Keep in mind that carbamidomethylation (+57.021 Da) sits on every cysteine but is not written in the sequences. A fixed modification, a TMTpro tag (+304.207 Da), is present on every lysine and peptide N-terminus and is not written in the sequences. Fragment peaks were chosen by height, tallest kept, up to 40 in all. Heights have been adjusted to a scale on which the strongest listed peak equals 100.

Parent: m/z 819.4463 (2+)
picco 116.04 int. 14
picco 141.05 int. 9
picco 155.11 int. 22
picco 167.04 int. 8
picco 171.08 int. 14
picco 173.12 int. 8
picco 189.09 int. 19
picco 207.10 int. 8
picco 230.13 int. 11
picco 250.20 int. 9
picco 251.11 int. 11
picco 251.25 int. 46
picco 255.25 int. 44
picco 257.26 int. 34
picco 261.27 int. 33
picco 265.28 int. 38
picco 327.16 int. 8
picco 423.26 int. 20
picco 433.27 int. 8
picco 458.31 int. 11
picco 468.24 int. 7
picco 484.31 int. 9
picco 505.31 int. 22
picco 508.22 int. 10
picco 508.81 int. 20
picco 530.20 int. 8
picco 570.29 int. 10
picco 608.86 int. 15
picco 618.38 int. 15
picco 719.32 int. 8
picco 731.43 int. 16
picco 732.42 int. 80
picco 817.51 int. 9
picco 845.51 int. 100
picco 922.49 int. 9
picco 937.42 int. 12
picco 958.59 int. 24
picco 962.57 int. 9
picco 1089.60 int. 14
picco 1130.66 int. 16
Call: EALNIIGDISTST (confidence 99%)
PTMs: only the fixed ones | Elemental formula: C64[13C]7H121N15[15N]2O26 | Calculated monoisotopic mass: 1636.8844 Da | Share of listed intensity explained: 34% | Bond coverage: 6 of 12 | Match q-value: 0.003 | Cleavage: one end was not made by the enzyme | Order taken from the database: E1-L3, G7-D8, I9-T11, S12-T13
Labelled peaks:
y2: 207.10
b3: 618.38
b4: 732.42
b5: 845.51
b6: 958.59
b8: 1130.66
y2-H2O: 189.09
a5: 817.51

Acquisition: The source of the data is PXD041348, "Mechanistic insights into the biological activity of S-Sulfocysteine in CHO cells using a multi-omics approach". Sample: Cricetulus griseus. Recorded for this sample: run type: fraction series; strain: CHO-K1 GS; material: cells; extract: tryptic peptides, high pH reversed-phase fraction; fraction: fraction 2. The protease here was trypsin. Spectrometer: timsTOF Pro.